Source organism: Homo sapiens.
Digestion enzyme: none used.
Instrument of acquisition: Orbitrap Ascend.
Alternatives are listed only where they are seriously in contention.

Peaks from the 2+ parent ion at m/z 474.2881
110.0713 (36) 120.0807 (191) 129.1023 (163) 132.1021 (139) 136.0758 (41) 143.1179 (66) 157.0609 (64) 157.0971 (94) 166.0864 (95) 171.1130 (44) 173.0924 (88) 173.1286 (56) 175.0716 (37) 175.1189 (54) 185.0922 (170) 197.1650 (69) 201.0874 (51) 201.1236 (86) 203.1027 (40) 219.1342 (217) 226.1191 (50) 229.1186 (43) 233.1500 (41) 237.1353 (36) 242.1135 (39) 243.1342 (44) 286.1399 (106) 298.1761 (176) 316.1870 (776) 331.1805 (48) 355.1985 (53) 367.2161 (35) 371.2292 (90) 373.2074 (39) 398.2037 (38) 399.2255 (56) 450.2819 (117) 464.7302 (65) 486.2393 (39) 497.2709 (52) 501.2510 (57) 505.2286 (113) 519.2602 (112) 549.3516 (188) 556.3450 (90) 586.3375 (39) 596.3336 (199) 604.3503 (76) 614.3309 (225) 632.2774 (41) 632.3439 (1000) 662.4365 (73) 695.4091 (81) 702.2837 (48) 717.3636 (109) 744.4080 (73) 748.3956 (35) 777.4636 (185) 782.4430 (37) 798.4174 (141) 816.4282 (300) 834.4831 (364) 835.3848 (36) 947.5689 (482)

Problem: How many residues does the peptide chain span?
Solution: It contains 8 residues.

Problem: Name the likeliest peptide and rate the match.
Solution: LGDIVFKR, probability 99%

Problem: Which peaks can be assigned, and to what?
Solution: 175.1189 = y(1); 450.2819 = y(3); 549.3516 = y(4); 662.4365 = y(5); 777.4636 = y(6); 834.4831 = y(7); 171.1130 = b(2); 286.1399 = b(3); 399.2255 = b(4); 143.1179 = a(2); 371.2292 = a(4); 947.5689 = p; 120.0807 = imm F
Probable co-eluting peptide: KMASTLPSL, charge 2, m/z 474.27; its peaks: 132.1021 = y(1); 219.1342 = y(2); 316.1870 = y(3); 331.1805 = b(3); 519.2602 = b(5); 632.3439 = b(6); 816.4282 = b(8)